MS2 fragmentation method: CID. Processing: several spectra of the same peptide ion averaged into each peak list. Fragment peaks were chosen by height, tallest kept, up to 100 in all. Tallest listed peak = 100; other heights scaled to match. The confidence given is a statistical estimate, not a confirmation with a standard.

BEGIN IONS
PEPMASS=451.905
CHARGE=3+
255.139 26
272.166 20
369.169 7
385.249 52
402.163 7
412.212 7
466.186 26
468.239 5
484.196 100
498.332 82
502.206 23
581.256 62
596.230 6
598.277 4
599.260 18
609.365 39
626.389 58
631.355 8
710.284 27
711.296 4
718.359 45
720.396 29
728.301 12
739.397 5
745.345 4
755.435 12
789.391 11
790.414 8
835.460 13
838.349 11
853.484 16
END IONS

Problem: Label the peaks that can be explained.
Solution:
ion	m/z
y(2)	272.166
y(3)	385.249
y(4)	498.332
y(5)	626.389
y(6)	755.435
b(4)	502.206
b(5)	599.260
b(6)	728.301
y(2)-NH3	255.139
y(5)-NH3	609.365
y(7)-NH3	835.460
b(3)-H2O	369.169
b(4)-H2O	484.196
b(5)-H2O	581.256
b(6)-H2O	710.284
b(7)-H2O	838.349
int(PEQL)	468.239
b(6)-H2O iso1	711.296

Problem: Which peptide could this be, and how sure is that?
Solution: EEKDPEQLIPR, secure

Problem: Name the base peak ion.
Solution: m/z 484.196 = b(4)-H2O; the first 4 residues (EEKD), charge 1+ after loss of water.

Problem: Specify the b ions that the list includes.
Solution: b4, b5 and b6.

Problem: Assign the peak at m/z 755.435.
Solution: At m/z 755.435 the ion is y(6), which denotes the last 6 residues (EQLIPR), charge 1+.